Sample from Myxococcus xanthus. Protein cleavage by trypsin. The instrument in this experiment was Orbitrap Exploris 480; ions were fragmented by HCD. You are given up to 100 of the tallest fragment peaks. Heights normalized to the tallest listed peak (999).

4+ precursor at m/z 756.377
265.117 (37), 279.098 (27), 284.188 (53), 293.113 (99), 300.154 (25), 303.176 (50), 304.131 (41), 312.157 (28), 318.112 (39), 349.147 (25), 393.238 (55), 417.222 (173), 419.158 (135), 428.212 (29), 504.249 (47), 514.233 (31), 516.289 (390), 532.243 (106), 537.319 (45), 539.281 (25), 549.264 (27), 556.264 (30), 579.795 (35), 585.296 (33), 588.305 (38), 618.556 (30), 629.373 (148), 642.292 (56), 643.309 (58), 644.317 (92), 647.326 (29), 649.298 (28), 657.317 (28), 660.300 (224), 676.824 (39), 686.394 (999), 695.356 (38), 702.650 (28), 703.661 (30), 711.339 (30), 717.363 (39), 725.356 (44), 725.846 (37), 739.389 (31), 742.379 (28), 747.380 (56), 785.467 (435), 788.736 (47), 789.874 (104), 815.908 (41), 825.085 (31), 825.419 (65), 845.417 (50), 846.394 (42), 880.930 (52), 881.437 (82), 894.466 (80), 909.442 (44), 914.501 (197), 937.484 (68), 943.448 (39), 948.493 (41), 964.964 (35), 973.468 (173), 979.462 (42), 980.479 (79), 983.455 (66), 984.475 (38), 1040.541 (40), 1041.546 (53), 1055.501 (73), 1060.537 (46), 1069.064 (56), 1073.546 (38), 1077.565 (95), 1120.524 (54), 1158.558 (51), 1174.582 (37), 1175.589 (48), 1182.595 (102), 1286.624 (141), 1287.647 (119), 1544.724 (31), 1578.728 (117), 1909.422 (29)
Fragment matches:
303.176 y2 +QR
417.222 y3 +N
516.289 y4 +V
629.373 y5 +I
686.394 y6 +G
785.467 y7 +V
393.238 y7++
914.501 y8 +E
1077.565 y9 +Y
539.281 y9++
1040.541 y19++
1069.064 y20++ +G
304.131 b3 +TMA
419.158 b4 +D
532.243 b5 +I
660.300 b6 +Q
880.930 b17++
909.442 b18++ +G
973.468 b19++ +Q
1060.537 y9-NH3
514.233 b5-H2O
642.292 b6-H2O
964.964 b19-NH3++
504.249 a5
265.117 YE-CO internal
293.113 YE internal
300.154 ADI internal
318.112 MAD internal
428.212 ADIQ internal
881.437 b17++ iso1
Sequences that fit: {"TMADIQPEGPPPRPAAMGQYEVGIVNQR": "99%"}
Chemical formula: C130H208N38O41S2 | Calculated mass: 3021.4801 Da | Matched intensity: 59% | Backbone bonds with an ion: 16 of 27 | Protein's organism: Myxococcus xanthus | Order not shown by the fragments: T1-A3, P7-E8, P10-M17, Q27-R28